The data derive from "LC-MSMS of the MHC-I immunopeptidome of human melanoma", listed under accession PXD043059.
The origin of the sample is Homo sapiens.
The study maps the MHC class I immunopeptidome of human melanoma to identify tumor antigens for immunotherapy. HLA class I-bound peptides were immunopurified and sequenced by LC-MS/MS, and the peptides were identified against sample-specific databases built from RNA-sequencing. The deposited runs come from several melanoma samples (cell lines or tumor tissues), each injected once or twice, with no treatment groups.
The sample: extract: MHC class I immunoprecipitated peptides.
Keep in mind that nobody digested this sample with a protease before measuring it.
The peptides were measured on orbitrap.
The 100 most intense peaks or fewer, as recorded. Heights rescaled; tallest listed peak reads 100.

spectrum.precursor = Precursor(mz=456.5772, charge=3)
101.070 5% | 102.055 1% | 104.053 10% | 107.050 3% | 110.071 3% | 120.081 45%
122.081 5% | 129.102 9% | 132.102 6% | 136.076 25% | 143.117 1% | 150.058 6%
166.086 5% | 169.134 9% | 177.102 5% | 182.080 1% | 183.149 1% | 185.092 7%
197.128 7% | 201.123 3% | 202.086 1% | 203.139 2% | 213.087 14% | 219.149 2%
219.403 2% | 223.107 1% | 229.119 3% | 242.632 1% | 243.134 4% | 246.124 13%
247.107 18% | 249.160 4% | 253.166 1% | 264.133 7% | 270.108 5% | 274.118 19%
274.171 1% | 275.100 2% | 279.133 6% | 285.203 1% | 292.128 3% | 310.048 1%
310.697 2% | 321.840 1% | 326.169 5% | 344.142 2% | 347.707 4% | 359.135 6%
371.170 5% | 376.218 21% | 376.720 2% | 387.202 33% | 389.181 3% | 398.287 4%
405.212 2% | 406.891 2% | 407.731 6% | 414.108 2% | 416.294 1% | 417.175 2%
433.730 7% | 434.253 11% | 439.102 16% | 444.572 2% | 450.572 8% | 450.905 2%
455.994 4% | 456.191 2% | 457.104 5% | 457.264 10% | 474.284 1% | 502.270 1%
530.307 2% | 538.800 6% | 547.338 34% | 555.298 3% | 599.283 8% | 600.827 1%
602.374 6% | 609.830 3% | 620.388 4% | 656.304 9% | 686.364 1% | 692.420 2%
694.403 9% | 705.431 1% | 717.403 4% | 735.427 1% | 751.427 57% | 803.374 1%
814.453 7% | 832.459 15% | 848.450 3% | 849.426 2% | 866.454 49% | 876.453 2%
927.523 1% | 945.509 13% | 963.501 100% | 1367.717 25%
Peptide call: QYLPDGFLRKM
Match confidence: 99%
Could also be: none
Modified residues: none; Error: +2.2 ppm; Intensity explained: 69%; Cleavages seen: 8 of 10; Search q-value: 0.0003; Source protein: Transforming growth factor beta activator LRRC33 (NRROS, Q86YC3); Location: 341-351; Protein's organism: Homo sapiens; Residues the ladder does not order: Q1-Y2, R9-K10
Peak identities: y8 at 963.501 | y6 at 751.427 | y7 at 866.454 | imm(F) at 120.081 | y4 at 547.338 | b3-H2O at 387.202 | imm(Y) at 136.076 | parent at 1367.717 | y6++ at 376.218 | b2-H2O at 274.118 | int(PD) at 213.087 | y3 at 434.253 | imm(M) at 104.053 | b6-H2O at 656.304 | y5 at 694.403 | b5-H2O at 599.283 | parent-H2O+++ at 450.572 | int(PD-CO) at 185.092 | a2 at 264.133 | y7++ at 433.730 | y1 at 150.058 | y9++ at 538.800 | int(PDG) at 270.108 | a1 at 101.070 | int(LPD) at 326.169 | y5++ at 347.707 | int(LRK) at 398.287 | b10++ at 609.830 | b2 at 292.128 | y7-H2O at 848.450 | b2-NH3 at 275.100 | y7-NH3 at 849.426 | int(PDGF) at 417.175 | y6++ 13C at 376.720 | y4-NH3 at 530.307 | parent-H2O+++ 13C at 450.905 | b3 at 405.212 | y8+++ at 321.840 | b10-H2O++ at 600.827 | b7-H2O at 803.374 | y4++ at 274.171 | int(RK) at 285.203 | int(GFLR) at 474.284 | int(PDGFLR) at 686.364